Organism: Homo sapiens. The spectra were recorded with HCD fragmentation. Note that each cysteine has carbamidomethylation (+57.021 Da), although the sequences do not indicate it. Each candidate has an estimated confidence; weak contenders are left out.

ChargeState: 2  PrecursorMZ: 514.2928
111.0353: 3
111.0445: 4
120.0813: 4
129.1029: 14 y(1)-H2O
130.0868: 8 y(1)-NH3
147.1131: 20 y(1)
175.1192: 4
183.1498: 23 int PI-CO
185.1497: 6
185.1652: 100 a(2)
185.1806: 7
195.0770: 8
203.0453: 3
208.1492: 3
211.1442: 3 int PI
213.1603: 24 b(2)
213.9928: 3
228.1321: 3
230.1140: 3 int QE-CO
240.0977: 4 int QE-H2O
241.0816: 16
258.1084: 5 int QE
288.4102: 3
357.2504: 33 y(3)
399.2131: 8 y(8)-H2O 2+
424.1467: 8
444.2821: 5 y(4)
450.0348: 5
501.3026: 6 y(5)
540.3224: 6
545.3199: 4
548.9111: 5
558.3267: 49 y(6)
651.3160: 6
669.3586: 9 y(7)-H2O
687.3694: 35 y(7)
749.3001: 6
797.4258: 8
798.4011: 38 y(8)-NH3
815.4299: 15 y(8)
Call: LVQEGGSPIK
Chance of being right: 0.99
Modified residues: none
Monoisotopic mass: 1026.5710 Da
Precursor mass error: +0.1 ppm
Explained intensity: 78%
Observed mass: 1026.571 Da